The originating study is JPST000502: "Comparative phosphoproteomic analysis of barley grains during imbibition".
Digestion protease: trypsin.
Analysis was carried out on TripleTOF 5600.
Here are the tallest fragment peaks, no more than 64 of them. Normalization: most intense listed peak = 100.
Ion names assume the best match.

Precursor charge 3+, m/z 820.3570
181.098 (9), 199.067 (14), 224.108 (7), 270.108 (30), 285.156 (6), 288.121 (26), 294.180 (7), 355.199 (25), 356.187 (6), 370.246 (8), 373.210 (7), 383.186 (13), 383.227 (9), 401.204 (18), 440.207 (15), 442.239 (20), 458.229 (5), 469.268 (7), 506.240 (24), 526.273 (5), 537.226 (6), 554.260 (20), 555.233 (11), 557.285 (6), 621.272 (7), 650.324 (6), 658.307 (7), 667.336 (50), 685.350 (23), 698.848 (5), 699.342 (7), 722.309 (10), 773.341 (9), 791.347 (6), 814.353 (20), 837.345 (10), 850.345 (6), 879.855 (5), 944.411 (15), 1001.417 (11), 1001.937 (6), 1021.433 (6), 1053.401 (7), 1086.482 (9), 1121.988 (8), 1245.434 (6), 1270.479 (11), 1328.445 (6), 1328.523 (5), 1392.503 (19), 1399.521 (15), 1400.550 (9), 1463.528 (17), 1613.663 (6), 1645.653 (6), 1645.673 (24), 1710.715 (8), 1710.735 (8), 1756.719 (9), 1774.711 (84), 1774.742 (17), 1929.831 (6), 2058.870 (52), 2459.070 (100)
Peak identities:
506.240: y4
621.272: y5 +D
722.309: y6 +T
837.345: y7 +D
1245.434: y8 +C(+305.07)
1392.503: y9 +F
1463.528: y10 +A
1774.711: y13 +PTI
944.411: y14(2+) +I
1001.417: y15(2+) +N
2058.870: y16 +G
1086.482: y17(2+) +L
1121.988: y18(2+) +A
288.121: b3 +ESA
401.204: b4 +L
458.229: b5 +G
685.350: b7 +NI
773.341: y7-CH4SO
1613.663: y12-CH4SO
1710.715: y13-CH4SO
1756.719: y13-H2O
1021.433: y16-NH3(2+)
270.108: b3-H2O
383.186: b4-H2O
440.207: b5-H2O
554.260: b6-H2O
555.233: b6-NH3
667.336: b7-H2O
373.210: a4
814.353: parent-H2O(3+)
2459.070: parent
285.156: int(LGN)
Hits:
  ESALGNIPTIAFC(+305.07)DTDSPM(+15.99)R [probable, 85%]
Formula: C100H159N27O39S3
Theoretical neutral mass: 2458.0451 Da
Mass error: +1.7 ppm
Observed mass: 2458.049 Da
Order taken from the database: E1-S2, P8-I10, S17-R20